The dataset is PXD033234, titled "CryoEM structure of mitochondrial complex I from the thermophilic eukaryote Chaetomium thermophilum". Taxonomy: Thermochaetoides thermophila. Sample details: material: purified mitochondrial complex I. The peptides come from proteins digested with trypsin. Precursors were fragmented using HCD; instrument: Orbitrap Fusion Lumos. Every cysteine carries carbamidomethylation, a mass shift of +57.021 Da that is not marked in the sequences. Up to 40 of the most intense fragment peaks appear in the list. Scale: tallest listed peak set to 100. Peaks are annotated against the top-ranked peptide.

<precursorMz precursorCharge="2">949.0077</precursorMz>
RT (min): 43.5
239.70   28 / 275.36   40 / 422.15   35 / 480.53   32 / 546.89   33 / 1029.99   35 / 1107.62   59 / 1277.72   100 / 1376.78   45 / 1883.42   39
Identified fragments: b3 (422.15), y9 (1107.62), y11 (1277.72), y12 (1376.78)
Call: EYEVVGLSTNIEFLKR (prob. 90%)
Mods: none | Calculated mass: 1895.9993 Da | Backbone bonds with an ion: 4 of 15 | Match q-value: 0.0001 | Protein: Acetyl-CoA hydrolase (CTHT_0015140, G0S1X1) | Taxon: Chaetomium thermophilum | Neutral mass: 1896.001 Da | Order not fixed by the main ion series: E1-E3, G6-L7, S8-R16